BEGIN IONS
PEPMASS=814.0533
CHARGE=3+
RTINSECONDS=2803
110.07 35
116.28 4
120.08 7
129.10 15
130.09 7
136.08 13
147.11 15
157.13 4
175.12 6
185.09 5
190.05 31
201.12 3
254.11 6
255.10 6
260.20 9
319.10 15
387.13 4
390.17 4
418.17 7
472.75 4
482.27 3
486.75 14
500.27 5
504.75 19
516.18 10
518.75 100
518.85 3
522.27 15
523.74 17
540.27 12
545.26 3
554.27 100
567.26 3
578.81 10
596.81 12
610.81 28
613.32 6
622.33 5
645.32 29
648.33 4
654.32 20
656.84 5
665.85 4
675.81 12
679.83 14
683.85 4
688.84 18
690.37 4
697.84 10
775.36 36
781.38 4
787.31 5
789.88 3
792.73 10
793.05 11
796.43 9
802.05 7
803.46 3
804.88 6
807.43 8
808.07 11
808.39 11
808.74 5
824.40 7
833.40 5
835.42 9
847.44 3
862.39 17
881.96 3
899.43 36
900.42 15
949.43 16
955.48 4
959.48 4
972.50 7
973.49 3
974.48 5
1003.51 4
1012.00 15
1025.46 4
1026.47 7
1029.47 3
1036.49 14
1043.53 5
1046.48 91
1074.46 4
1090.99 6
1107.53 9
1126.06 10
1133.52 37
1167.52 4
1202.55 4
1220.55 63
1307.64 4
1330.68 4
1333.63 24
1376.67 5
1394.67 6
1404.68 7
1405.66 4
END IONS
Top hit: [+42.0106]-M[+15.9949]EVPRLDHALSSPSSPC[+57.0215]EEIK
Reliability: 99%
Modifications: acetylation on the N-terminus, oxidation on M1 and carbamidomethylation on C17; Calculated mass: 2439.1410 Da; Mass error: -1.2 ppm; Matched intensity: 74%; Backbone bonds with an ion: 15 of 20; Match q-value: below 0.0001; Order not fixed by the main ion series: P4-D7, P16-E18
Peak annotations:
ion	m/z
imm. H	110.07
y1-H2O	129.10
y1-NH3	130.09
y1	147.11
internal SP	185.09
b1	190.05
internal LS	201.12
b2-CH4SO	255.10
y2	260.20
b2	319.10
internal PC[+57.0215]E	387.13
a3	390.17
b3	418.17
internal EVPR	482.27
y4-H2O	500.27
internal PC[+57.0215]EE	516.18
b8(2+)	518.75
y9(2+)	523.74
b9-H2O(2+)	545.26
b9(2+)	554.27
y10(2+)	567.26
b10(2+)	610.81
b11-H2O(2+)	645.32
b11(2+)	654.32
b12-H2O(2+)	688.84
internal PRLDHA	690.37
b12(2+)	697.84
y6	775.36
b14(2+)	789.88
b15-H2O(2+)	824.40
b15(2+)	833.40
b7-CH4SO	835.42
y7	862.39
b7	899.43
y8	949.43
b8-CH4SO	972.50
y18(2+)	1012.00
b18(2+)	1026.47
b8	1036.49
b9-CH4SO	1043.53
y9	1046.48
b19(2+)	1090.99
b9	1107.53
y20(2+)	1126.06
y10	1133.52
y11	1220.55
b11	1307.64
b12-CH4SO	1330.68
y12	1333.63
b12-H2O	1376.67
b12	1394.67
y13	1404.68

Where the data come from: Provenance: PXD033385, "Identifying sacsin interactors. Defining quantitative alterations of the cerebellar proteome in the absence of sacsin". Organisms in this study: Homo sapiens and Mus musculus. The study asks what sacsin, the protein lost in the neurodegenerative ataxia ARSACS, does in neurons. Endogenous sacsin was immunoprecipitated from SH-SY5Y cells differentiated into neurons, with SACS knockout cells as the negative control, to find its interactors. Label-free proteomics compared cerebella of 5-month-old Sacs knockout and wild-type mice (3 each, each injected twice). Conditions of this sample: strain: C57BL/6; material: cerebellum; genotype: Sacs knockout; extract: whole tissue lysate (8 M urea); method: Orbitrap Exploris 480. The sample was digested using trypsin. The technique used to fragment the peptides was HCD.